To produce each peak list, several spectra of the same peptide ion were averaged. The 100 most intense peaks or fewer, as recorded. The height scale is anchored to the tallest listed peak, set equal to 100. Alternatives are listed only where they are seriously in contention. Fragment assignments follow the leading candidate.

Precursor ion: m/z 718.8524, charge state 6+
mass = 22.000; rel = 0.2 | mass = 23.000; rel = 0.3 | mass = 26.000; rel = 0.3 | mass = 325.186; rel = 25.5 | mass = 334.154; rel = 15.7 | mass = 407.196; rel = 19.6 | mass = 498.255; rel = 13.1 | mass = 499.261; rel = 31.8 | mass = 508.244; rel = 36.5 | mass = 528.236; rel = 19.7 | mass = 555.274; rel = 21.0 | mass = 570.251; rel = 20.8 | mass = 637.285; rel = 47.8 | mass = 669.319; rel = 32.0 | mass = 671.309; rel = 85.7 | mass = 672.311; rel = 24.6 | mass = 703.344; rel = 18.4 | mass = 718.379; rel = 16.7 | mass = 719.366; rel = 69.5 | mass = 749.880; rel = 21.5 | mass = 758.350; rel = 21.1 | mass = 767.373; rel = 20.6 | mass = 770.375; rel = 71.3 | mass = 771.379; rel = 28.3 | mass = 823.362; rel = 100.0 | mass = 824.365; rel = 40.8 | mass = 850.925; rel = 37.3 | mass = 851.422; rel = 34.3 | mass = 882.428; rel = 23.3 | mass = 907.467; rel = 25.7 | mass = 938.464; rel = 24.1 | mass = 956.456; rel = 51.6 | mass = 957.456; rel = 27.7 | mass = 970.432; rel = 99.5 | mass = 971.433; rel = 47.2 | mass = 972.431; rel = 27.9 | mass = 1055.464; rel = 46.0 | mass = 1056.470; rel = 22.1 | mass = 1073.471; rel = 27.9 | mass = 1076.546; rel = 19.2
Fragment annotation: 758.350: y(6) | 703.344: y(11)(2+) | 767.373: y(12)(2+) +Q | 938.464: y(15)(2+) +LTQ | 499.261: b(5) | 671.309: b(7) +GD | 770.375: b(8) +V | 956.456: b(9) +W | 498.255: int(PTAVE) | 672.311: b(7) 13C | 771.379: b(8) 13C | 957.456: b(9) 13C
Peptide call: RLGGN(deam)GDVWLNANEYPTAVEFQLTQQTLNRYPEC(cam)QPK
Probability: 60%
Next best: something unlisted 40%

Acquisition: organism=Escherichia coli. The data were collected using HCD fragmentation.